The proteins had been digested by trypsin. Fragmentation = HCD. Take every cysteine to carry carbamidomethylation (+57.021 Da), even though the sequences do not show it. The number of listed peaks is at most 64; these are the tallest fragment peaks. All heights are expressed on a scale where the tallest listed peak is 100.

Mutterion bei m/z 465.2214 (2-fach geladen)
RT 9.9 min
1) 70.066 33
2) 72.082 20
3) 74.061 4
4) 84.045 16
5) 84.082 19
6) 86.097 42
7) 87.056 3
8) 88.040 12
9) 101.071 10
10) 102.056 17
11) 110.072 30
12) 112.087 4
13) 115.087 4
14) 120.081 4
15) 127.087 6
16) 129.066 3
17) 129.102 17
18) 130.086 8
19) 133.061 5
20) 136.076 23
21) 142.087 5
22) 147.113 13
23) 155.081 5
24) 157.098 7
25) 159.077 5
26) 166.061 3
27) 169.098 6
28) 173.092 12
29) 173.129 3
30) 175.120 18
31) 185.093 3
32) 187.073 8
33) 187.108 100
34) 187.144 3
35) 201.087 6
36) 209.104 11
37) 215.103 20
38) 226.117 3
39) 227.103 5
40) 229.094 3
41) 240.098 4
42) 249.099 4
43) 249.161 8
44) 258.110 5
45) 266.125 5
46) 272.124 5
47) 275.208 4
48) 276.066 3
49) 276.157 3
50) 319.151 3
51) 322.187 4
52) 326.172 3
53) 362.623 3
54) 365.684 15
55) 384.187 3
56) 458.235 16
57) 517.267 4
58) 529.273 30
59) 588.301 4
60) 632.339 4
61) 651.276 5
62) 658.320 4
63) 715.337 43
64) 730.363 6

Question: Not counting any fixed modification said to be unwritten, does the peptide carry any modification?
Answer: None to report.

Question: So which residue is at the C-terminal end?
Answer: The residue is arginine (R).

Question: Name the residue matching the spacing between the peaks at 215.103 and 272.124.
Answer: Difference 57.021, in line with glycine (G) (residue mass 57.021).

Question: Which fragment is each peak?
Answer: 175.12 = y1 +R; 458.24 = y4 +GPE; 529.27 = y5 +A; 658.32 = y6 +E; 715.34 = y7 +G; 215.10 = b2 +DV; 272.12 = b3 +G; 384.19 = y3-NH3; 88.04 = a1; 187.11 = a2; 101.07 = internal AG-CO; 127.09 = internal GP-CO; 129.07 = internal AG; 129.10 = internal VG-CO; 155.08 = internal GP; 157.10 = internal VG; 159.08 = internal GE-CO; 173.09 = internal EA-CO; 187.07 = internal GE; 201.09 = internal EA; 226.12 = internal AGP; 227.10 = internal PE; 240.10 = internal GEA-H2O; 258.11 = internal GEA; 70.07 = immonium P; 72.08 = immonium V; 84.05 = immonium E-H2O; 102.06 = immonium E; 112.09 = immonium R-NH3

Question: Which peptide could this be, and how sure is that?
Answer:
1) DVGEAGPER (99%)

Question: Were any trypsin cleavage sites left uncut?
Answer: There are none.